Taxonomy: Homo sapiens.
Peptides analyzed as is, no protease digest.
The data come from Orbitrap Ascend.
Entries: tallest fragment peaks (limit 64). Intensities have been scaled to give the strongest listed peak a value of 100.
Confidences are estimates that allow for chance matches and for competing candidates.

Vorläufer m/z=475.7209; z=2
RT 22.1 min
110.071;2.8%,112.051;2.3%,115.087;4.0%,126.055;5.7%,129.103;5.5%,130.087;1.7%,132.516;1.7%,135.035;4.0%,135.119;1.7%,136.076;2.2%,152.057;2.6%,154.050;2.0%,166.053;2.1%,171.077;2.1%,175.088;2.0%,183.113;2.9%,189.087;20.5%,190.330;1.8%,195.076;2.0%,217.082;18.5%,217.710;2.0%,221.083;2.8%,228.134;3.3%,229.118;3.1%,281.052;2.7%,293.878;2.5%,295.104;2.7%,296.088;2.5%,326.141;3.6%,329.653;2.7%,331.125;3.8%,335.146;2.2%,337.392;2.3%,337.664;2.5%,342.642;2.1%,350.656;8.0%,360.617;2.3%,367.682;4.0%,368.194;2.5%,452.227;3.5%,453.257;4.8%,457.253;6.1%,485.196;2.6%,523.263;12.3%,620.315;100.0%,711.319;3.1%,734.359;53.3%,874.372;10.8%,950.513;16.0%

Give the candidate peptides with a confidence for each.
SENPANRY 0.98

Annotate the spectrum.
y3 +NRY 452.23
y4 +A 523.26
y5 +P 620.32
y6 +N 734.36
y6 2+ 367.68
b2 +SE 217.08
b3 +N 331.13
a2 189.09
immonium Y 136.08

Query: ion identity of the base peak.
The ion y5 gives the peak at m/z 620.315; it corresponds to the last 5 residues (PANRY), charge 1+.

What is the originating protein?
Mediator of RNA polymerase II transcription subunit 12 (MED12, Q93074), residues 1044 to 1051.

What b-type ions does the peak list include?
b2 and b3.